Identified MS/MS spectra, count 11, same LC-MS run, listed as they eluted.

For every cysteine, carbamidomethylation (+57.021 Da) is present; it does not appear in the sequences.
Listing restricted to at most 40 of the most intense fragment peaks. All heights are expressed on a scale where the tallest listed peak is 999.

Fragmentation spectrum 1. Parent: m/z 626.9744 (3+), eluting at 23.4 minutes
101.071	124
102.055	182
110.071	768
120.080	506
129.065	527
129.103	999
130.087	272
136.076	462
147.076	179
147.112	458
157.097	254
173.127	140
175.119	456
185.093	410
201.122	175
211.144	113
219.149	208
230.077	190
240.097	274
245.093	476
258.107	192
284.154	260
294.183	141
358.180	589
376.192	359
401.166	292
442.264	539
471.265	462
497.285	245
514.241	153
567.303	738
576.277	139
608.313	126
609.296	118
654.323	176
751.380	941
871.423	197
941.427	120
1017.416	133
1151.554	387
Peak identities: 175.119 y(1), 567.303 y(5), 284.154 y(5)²⁺, 654.323 y(6), 751.380 y(7), 376.192 y(7)²⁺, 1151.554 y(11), 576.277 y(11)²⁺, 258.107 b(2), 240.097 b(2)-H2O, 102.055 a(1), 358.180 internal PM(ox)L, 401.166 internal PSTD, 471.265 internal PM(ox)LL, 101.071 imm(Q), 110.071 imm(H)
First choice: EQPM(ox)LLPSTDPSPSHAR
Estimated probability: 90%
Intensity explained: 47%
Cleavages seen: 6 of 16

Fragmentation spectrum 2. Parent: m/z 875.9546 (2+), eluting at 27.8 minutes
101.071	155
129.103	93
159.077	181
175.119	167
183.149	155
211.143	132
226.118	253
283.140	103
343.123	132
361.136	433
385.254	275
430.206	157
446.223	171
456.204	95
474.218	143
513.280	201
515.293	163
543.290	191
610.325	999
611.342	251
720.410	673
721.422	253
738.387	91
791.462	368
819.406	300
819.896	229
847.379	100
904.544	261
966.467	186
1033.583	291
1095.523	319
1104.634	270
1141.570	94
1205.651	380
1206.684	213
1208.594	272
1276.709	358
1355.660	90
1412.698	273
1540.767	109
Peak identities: 175.119 y(1), 513.280 y(5), 610.325 y(6), 738.387 y(7), 966.467 y(9), 1095.523 y(10), 1208.594 y(11), 1355.660 y(12), 1412.698 y(13), 1540.767 y(14), 819.406 y(15)²⁺, 211.143 b(2), 543.290 b(5), 1141.570 b(10), 183.149 a(2), 515.293 a(5), 283.140 internal PQG, 430.206 internal PQGF, 101.071 imm(Q)
First choice: LPQGFIENNQPPGPSR
Estimated probability: 99%
Intensity explained: 43%
Cleavages seen: 11 of 15

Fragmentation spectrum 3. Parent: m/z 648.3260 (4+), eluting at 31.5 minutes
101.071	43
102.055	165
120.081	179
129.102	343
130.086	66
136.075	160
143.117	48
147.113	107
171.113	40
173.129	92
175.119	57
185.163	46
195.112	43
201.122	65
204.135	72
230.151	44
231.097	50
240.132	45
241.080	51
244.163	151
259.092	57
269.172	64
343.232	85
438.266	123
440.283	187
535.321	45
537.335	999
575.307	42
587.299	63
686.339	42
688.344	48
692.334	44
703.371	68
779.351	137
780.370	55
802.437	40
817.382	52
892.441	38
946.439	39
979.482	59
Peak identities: 147.113 y(1), 343.232 y(3), 440.283 y(4), 537.335 y(5), 269.172 y(5)²⁺, 230.151 b(2), 587.299 b(5), 688.344 b(6), 817.382 b(7), 946.439 b(8), 129.102 y(1)-H2O, 130.086 y(1)-NH3, 173.129 internal SL-CO, 195.112 internal PP, 201.122 internal SL, 231.097 internal TE, 241.080 internal EE-H2O, 259.092 internal EE, 102.055 imm(E), 136.075 imm(Y)
First choice: TKDELTEEESLSGKDYLDPPPVK
Estimated probability: 90%
Intensity explained: 67%
Cleavages seen: 9 of 22

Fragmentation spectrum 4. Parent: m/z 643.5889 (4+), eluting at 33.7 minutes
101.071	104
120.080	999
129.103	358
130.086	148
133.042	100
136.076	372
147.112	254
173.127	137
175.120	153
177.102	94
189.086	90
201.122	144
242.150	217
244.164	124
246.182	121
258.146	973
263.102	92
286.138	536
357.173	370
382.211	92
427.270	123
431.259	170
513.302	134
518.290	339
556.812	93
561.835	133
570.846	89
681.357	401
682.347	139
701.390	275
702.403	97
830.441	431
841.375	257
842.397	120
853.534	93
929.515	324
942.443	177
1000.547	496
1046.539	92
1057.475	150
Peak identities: 147.112 y(1), 246.182 y(2), 431.259 y(4), 518.290 y(5), 681.357 y(6), 841.375 y(7), 942.443 y(8), 1057.475 y(9), 853.534 b(8), 427.270 b(8)²⁺, 570.846 b(11)²⁺, 129.103 y(1)-H2O, 130.086 y(1)-NH3, 120.080 b(2)-NH3²⁺, 561.835 b(11)-H2O²⁺, 258.146 internal SLG, 101.071 imm(Q), 133.042 imm(C(cam)), 136.076 imm(Y)
First choice: RVKPTTAVVTSLGGFDTCYSGQVK
Estimated probability: 90%
Intensity explained: 56%
Cleavages seen: 10 of 23

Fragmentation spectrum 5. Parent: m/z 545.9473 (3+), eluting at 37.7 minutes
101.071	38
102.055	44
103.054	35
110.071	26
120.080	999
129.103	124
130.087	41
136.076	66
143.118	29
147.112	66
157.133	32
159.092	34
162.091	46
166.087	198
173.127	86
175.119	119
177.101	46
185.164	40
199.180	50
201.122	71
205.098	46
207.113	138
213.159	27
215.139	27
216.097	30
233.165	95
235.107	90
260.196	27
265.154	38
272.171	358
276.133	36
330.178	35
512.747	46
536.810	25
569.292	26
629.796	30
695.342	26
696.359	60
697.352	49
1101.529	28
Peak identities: 166.087 y(1), 265.154 y(2), 235.107 b(2), 629.796 b(11)²⁺, 330.178 b(3)-H2O, 207.113 a(2), 173.127 internal SL-CO, 185.164 internal LV-CO, 201.122 internal SL, 213.159 internal LV, 216.097 internal SQ, 101.071 imm(Q), 102.055 imm(E), 110.071 imm(H), 120.080 imm(F)
First choice: FSLSQGM(ox)KPHELVF
Estimated probability: 90%
Intensity explained: 55%
Cleavages seen: 4 of 13

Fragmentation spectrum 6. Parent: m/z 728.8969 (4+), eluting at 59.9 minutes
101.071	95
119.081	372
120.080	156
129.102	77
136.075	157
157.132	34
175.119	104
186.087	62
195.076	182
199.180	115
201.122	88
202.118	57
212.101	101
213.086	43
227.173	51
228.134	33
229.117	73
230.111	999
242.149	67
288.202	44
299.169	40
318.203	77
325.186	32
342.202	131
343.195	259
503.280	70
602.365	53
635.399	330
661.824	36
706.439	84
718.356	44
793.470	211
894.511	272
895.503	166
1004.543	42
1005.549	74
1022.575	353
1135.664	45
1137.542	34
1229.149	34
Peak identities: 175.119 y(1), 288.202 y(2), 635.399 y(5), 318.203 y(5)²⁺, 706.439 y(6), 793.470 y(7), 894.511 y(8), 1022.575 y(9), 1135.664 y(10), 1229.149 y(21)²⁺, 230.111 b(2), 343.195 b(3), 1005.549 y(9)-NH3, 503.280 y(9)-NH3²⁺, 212.101 b(2)-H2O, 213.086 b(2)-NH3, 325.186 b(3)-H2O, 202.118 a(2), 186.087 internal NA, 201.122 internal ID-CO, 228.134 internal LN, 229.117 internal ID, 242.149 internal QI, 299.169 internal LNA, 342.202 internal IID, 101.071 imm(Q), 120.080 imm(F), 136.075 imm(Y)
First choice: TQIIDLFNQDKYLNAIQTSAPHLLR
Estimated probability: 90%
Intensity explained: 77%
Cleavages seen: 11 of 24
Species: Arabidopsis thaliana

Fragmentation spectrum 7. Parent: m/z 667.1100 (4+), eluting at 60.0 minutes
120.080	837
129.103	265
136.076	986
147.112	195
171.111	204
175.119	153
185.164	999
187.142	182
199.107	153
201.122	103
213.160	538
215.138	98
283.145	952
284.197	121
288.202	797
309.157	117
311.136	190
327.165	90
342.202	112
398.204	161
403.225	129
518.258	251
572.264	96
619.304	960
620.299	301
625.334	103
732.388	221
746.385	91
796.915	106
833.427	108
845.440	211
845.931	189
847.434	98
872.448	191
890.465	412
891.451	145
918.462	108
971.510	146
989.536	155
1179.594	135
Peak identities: 175.119 y(1), 288.202 y(2), 403.225 y(3), 518.258 y(4), 619.304 y(5), 732.388 y(6), 833.427 y(7), 890.465 y(8), 989.536 y(9), 213.160 b(2), 342.202 b(3), 872.448 y(8)-H2O, 971.510 y(9)-H2O, 185.164 a(2), 171.111 internal AV, 187.142 internal TI-CO, 215.138 internal TI, 284.197 internal IAV, 120.080 imm(F)
First choice: LVEFM(ox)TGKDDKIAVLVGTITDDLR
Estimated probability: 90%
Intensity explained: 58%
Cleavages seen: 11 of 23

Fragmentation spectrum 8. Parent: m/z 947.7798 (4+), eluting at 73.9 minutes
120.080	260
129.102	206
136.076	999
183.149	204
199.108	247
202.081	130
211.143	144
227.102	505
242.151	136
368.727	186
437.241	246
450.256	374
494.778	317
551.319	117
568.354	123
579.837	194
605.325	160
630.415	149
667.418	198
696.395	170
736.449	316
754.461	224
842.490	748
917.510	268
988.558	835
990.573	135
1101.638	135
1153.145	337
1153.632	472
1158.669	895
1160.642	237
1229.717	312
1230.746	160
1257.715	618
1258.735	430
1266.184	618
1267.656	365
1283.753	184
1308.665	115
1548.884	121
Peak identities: 630.415 y(5), 842.490 y(7), 1283.753 y(12), 1153.145 y(21)²⁺, 1266.184 y(23)²⁺, 568.354 b(5), 667.418 b(6), 754.461 b(7), 917.510 b(8), 988.558 b(9), 494.778 b(9)²⁺, 1101.638 b(10), 551.319 b(10)²⁺, 1158.669 b(11), 579.837 b(11)²⁺, 1257.715 b(12), 129.102 y(1)-H2O, 736.449 b(7)-H2O, 368.727 b(7)-H2O²⁺, 450.256 b(8)-H2O²⁺, 183.149 internal PL-CO, 199.108 internal PE-CO, 211.143 internal PL, 227.102 internal PE, 242.151 internal AIG, 437.241 internal PEPL, 120.080 imm(F), 136.076 imm(Y)
First choice: RALVQVSYAIGVPEPLSVFVDTYGTGLIPDKEILK
Estimated probability: 90%
Intensity explained: 78%
Cleavages seen: 12 of 34

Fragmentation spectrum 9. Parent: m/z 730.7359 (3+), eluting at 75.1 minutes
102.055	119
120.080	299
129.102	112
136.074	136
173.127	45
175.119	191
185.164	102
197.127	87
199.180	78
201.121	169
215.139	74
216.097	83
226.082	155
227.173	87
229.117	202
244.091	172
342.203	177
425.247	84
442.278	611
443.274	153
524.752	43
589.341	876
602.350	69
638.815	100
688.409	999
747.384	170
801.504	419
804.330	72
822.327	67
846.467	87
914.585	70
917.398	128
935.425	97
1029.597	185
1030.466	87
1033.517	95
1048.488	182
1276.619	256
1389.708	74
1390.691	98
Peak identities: 175.119 y(1), 442.278 y(4), 589.341 y(5), 688.409 y(6), 801.504 y(7), 914.585 y(8), 1029.597 y(9), 244.091 b(2), 822.327 b(7), 935.425 b(8), 1048.488 b(9), 524.752 b(9)²⁺, 1276.619 b(11), 638.815 b(11)²⁺, 1389.708 b(12), 425.247 y(4)-NH3, 226.082 b(2)-H2O, 804.330 b(7)-H2O, 917.398 b(8)-H2O, 102.055 a(1), 216.097 a(2), 199.180 internal LL-CO, 201.121 internal ID-CO, 227.173 internal LL, 229.117 internal ID, 342.203 internal LID, 120.080 imm(F)
First choice: ENPTDHQLLIDLLVFPLGR
Estimated probability: 99%
Intensity explained: 82%
Cleavages seen: 11 of 18

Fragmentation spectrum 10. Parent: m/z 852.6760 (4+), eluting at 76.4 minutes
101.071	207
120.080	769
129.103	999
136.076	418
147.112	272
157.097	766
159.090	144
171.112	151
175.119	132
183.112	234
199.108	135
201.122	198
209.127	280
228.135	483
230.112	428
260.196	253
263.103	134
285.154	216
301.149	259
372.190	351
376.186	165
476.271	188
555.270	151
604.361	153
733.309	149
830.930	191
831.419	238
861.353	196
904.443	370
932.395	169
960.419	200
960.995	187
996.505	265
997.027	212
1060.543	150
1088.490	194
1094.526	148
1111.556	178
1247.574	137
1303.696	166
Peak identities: 147.112 y(1), 260.196 y(2), 476.271 y(4), 604.361 y(5), 1303.696 y(11), 830.930 y(14)²⁺, 904.443 y(15)²⁺, 960.995 y(16)²⁺, 996.505 y(17)²⁺, 1060.543 y(18)²⁺, 157.097 b(2), 228.135 b(3), 555.270 b(6), 960.419 b(9), 1088.490 b(10), 129.103 a(2), 171.112 internal VA, 183.112 internal VT-H2O, 199.108 internal PT, 201.122 internal VT, 230.112 internal TQ, 263.103 internal FD, 301.149 internal TQA, 376.186 internal LFD, 101.071 imm(Q), 120.080 imm(F)
First choice: GVAPTEFEEQVTQALFDLENTNQELKSELK
Estimated probability: 99%
Intensity explained: 72%
Cleavages seen: 15 of 29
Species: Arabidopsis thaliana

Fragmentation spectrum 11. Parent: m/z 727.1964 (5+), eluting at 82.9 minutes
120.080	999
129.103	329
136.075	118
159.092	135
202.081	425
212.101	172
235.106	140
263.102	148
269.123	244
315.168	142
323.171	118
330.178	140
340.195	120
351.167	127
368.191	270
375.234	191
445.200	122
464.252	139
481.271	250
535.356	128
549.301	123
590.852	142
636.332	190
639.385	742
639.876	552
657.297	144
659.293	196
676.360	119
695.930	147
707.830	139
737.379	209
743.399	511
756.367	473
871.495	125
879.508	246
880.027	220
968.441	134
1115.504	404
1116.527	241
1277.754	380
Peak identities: 375.234 y(3), 743.399 y(7), 871.495 y(8), 590.852 y(11)²⁺, 1277.754 y(12), 639.385 y(12)²⁺, 695.930 y(13)²⁺, 879.508 y(17)²⁺, 235.106 b(2), 657.297 b(6), 756.367 b(7), 968.441 b(9), 1115.504 b(10), 707.830 b(13)²⁺, 315.168 y(6)-NH3²⁺, 212.101 internal PN, 263.102 internal DF, 269.123 internal PNG, 368.191 internal PNGV, 481.271 internal PNGVL, 535.356 internal PPVLK, 120.080 imm(F)
First choice: FSDGHIVPDFIADFISIPNGVLPPVLKPGVDISR
Estimated probability: 90%
Intensity explained: 63%
Cleavages seen: 13 of 33

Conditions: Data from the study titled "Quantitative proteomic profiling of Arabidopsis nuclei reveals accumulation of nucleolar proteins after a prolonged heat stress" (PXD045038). The biological material was derived from Arabidopsis thaliana. Conditions of this sample: strain: Col-0; material: seedling nuclei; time: 15-day-old seedlings; medium: MS medium with 1% sucrose; extract: nuclear protein extract. The enzyme used for digestion was trypsin. The mass spectrometer was Q Exactive Plus.